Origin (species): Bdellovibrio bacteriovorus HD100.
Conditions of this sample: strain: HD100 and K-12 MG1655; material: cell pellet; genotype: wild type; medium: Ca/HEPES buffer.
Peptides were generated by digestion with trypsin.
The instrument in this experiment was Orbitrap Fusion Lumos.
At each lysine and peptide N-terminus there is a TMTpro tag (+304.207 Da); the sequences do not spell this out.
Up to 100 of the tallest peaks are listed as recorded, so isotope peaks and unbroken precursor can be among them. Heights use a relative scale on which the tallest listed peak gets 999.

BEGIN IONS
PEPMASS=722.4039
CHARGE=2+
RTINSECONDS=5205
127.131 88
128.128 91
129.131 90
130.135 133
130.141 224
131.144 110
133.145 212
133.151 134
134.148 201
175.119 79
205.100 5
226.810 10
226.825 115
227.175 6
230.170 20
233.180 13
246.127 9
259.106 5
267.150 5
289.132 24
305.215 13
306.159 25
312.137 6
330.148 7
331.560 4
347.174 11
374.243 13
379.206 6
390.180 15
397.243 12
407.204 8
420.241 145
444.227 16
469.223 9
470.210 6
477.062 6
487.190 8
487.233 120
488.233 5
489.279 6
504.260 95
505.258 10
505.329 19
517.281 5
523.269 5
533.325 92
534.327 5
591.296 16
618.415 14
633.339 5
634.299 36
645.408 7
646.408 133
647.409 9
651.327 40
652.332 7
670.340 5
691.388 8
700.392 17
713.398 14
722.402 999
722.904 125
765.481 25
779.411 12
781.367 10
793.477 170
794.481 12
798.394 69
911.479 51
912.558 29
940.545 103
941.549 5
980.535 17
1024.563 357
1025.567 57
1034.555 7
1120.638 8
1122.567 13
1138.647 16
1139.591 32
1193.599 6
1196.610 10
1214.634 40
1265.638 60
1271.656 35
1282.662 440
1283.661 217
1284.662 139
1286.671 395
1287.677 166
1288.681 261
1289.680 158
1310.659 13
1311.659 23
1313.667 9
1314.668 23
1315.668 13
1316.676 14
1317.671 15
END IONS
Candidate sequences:
1. DIIFFPTMR - 99%
Modifications: only the fixed ones
Formula: C62[13C]7H107N13[15N]2O16S
Calculated mass: 1442.7916 Da
Precursor mass error: +1.1 ppm
Backbone bonds with an ion: 8 of 8
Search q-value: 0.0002
Protein's organism: Bdellovibrio bacteriovorus
Precursor neutral mass: 1442.793 Da
Order not fixed by the main ion series: none
What each peak is: 722.402: precursor++ | 1024.563: y(8) | 130.141: tag reporter | 133.145: tag reporter | 134.148: tag reporter | 793.477: b(4) | 420.241: b(1) | 133.151: tag reporter | 646.408: b(3) | 130.135: tag reporter | 722.904: precursor++ M+1 | 487.233: y(4)-NH3 | 131.144: tag reporter | 940.545: b(5) | 504.260: y(4) | 533.325: b(2) | 128.128: tag reporter | 129.131: tag reporter | 127.131: tag reporter | 175.119: y(1) | 798.394: y(6) | 1025.567: y(8) M+1 | 911.479: y(7) | 651.327: y(5) | 634.299: y(5)-NH3 | 306.159: y(2) | 765.481: a(4) | 289.132: y(2)-NH3 | 505.329: a(2) | 1138.647: b(7) | 390.180: y(3)-NH3 | 713.398: precursor-H2O++ | 618.415: a(3) | 305.215: cleaved tag | 374.243: internal IIF | 794.481: b(4) M+1 | 781.367: y(6)-NH3 | 647.409: b(3) M+1 | 1120.638: b(7)-H2O | 407.204: y(3) | 652.332: y(5) M+1 | 330.148: internal PTM | 312.137: internal PTM-H2O | 227.175: internal II | 488.233: y(4)-NH3 M+1 | 534.327: b(2) M+1 | 941.549: b(5) M+1